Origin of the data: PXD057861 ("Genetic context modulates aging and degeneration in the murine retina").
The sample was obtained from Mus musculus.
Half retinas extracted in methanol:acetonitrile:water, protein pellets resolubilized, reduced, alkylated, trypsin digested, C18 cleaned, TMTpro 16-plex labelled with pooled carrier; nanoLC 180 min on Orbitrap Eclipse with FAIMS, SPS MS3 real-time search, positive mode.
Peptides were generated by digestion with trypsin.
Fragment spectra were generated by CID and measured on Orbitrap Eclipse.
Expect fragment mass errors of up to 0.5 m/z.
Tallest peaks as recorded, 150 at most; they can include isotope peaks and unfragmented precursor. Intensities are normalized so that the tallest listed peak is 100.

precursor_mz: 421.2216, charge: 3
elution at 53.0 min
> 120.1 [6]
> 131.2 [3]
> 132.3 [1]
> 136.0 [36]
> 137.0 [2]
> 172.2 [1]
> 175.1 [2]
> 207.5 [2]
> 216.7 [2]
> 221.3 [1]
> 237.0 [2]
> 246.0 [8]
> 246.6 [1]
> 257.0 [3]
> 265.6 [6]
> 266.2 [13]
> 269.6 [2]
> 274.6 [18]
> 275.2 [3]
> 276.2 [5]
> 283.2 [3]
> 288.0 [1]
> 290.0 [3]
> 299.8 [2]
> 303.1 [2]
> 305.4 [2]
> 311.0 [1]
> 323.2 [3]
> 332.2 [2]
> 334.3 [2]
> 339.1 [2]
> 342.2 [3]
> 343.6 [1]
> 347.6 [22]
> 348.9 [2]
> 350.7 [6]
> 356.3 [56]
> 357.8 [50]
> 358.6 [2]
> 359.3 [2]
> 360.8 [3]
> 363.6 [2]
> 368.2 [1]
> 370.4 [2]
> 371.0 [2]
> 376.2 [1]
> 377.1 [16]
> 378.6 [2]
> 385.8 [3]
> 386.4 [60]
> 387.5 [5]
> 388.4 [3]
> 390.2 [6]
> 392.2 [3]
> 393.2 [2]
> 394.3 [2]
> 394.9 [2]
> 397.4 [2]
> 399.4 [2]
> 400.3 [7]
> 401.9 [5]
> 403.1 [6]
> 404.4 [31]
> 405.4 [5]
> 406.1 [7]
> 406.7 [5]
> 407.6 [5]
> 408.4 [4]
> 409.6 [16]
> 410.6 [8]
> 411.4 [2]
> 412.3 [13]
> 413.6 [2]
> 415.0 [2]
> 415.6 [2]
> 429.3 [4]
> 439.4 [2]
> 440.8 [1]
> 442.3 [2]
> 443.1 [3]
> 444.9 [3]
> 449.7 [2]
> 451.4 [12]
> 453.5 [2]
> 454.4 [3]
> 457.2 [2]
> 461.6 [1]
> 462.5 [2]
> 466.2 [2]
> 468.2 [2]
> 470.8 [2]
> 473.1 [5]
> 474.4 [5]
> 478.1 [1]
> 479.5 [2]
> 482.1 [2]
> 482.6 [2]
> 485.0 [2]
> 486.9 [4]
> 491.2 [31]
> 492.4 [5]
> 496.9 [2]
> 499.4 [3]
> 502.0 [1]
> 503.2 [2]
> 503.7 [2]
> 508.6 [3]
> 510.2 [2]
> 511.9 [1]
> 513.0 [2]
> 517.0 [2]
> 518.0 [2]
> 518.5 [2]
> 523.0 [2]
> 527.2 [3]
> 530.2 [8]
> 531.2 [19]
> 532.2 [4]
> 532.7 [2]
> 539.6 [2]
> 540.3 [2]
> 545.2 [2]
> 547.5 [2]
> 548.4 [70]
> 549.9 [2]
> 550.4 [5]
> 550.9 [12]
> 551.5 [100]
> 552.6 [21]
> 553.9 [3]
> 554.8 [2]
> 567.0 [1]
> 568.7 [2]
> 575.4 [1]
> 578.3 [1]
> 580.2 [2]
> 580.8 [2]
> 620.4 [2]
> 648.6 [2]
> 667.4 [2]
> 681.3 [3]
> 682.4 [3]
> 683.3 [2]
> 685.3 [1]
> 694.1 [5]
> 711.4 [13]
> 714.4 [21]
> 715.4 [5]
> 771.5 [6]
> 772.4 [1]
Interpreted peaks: 120.1 -> imm. F, 136.0 -> imm. Y, 175.1 -> y1+, 274.6 -> y5++, 356.3 -> y6++, 357.8 -> b3++, 377.1 -> y3+, 386.4 -> b4++, 404.4 -> b1+, 405.4 -> b1+ 13C, 491.2 -> y4+, 492.4 -> y4+ 13C, 530.2 -> y5-H2O+, 531.2 -> y5-NH3+, 532.2 -> y5-NH3+ 13C, 548.4 -> y5+, 551.5 -> b2+, 552.6 -> b2+ 13C, 711.4 -> y6+, 714.4 -> b3+, 715.4 -> b3+ 13C, 771.5 -> b4+, 772.4 -> b4+ 13C
Best hit: [TMTpro]-VFYGNSDR
Estimated probability: 99%
PTMs: a TMTpro tag on the N-terminus; Calculated mass: 1260.6423 Da; Share of listed intensity explained: 59%; Cleavages seen: 6 of 7; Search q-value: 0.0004; From protein: Retinoschisin (Rs1, Q9Z1L4); Position in protein: 175-182; Organism: Mus musculus; Measured neutral mass: 1260.643 Da